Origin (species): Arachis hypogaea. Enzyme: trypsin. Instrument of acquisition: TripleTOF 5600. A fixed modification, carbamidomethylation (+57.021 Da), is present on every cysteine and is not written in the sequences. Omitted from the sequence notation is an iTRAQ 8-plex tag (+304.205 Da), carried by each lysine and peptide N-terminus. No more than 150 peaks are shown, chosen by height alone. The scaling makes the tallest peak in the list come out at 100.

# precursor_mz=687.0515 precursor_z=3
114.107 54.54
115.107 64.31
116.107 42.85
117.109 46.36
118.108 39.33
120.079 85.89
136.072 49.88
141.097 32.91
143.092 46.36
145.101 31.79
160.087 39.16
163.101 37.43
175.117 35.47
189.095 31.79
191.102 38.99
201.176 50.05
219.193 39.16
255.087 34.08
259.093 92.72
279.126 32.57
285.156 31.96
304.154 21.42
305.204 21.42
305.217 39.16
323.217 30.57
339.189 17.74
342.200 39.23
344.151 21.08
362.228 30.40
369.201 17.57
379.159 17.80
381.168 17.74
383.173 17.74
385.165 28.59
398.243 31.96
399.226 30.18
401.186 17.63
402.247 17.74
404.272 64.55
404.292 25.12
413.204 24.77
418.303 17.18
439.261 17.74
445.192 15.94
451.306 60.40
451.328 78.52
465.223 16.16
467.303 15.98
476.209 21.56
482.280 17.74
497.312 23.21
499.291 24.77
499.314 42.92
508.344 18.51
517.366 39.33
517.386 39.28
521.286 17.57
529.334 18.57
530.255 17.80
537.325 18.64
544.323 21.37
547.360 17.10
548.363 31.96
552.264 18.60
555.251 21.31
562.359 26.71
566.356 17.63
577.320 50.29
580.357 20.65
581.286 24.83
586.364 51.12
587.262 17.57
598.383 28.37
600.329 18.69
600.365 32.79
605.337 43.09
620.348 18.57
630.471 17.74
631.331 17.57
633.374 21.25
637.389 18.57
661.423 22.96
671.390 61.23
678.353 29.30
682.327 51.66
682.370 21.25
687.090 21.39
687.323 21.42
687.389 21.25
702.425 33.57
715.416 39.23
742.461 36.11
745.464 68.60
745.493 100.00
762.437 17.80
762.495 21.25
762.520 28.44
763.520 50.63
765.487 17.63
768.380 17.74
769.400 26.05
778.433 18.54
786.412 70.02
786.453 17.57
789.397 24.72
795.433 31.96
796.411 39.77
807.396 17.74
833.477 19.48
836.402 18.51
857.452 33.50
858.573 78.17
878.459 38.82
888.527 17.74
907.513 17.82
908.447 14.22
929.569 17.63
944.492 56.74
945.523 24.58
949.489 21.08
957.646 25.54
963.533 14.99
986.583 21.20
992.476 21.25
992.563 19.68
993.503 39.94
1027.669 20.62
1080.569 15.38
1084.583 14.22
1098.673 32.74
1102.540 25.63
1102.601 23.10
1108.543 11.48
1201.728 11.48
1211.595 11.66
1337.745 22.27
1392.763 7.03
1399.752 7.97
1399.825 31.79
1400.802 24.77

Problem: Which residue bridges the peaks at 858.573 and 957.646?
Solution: The gap equals 99.073 and corresponds to valine (V), which has a residue mass of 99.068.

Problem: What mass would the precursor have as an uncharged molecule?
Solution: Using (m/z − 1.00728) × 3, the mass is 2058.133 Da.

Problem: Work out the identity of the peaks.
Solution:
reporter 114.107
reporter 115.107
reporter 116.107
reporter 117.109
reporter 118.108
y1 175.117
y4 402.247
y5-NH3 482.280
y5 499.291
b2 517.366
y7 671.390
b4 745.464
y8-NH3 769.400
y8 786.412
y9 857.452
b5 858.573
y10 944.492
b6 957.646
y12 1102.540

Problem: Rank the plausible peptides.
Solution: VLLDIVSASAN(deam)ATPGLGR
Estimated probability: 99%

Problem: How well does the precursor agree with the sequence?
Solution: The computed m/z is 687.0615; the error is therefore -14.6 ppm.

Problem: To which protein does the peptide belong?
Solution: dynamin GTPase (Ahy_A08g040720, A0A445C0J8), residues 534 to 551 (shared; other genes: 1).

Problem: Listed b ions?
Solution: b2, b4, b5 and b6.